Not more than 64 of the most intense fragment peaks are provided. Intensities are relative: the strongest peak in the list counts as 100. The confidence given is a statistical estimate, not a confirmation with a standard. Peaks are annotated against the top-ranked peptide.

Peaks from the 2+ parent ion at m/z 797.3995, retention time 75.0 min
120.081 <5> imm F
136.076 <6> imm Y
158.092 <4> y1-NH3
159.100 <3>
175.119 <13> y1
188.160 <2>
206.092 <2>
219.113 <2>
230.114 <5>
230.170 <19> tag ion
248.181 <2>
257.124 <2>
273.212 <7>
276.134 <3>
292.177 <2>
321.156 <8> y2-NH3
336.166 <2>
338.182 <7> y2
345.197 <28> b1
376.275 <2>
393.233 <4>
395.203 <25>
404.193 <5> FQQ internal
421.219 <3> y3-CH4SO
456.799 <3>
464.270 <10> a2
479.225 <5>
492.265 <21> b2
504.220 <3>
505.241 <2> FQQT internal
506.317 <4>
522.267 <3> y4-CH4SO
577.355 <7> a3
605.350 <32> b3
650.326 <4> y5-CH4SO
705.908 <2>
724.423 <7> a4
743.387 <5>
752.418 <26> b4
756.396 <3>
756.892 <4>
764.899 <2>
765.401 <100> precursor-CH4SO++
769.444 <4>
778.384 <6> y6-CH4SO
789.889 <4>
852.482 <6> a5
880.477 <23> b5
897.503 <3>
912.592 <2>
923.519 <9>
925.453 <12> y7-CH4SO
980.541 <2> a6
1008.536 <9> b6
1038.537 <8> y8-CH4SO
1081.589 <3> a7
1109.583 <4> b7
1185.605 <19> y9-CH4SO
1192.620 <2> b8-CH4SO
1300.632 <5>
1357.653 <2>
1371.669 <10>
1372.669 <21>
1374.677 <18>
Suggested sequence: (+229.16)-DFLFQQTM(+15.99)YR (high)
Modifications: a TMT 6/10/11-plex tag on the N-terminus and oxidation on M8; Molecular formula: C70[13C]4H109N16[15N]O20S; Theoretical neutral mass: 1592.7860 Da; Precursor mass error: -1.0 ppm; Backbone bonds with an ion: 9 of 9; Organism: Drosophila melanogaster; Residues whose order the peaks leave open: none

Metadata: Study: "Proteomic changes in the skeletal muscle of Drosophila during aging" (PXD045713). The sample comes from Drosophila melanogaster. Peptides were produced with trypsin as the protease. Fragment spectra were generated by HCD and measured on Orbitrap Fusion.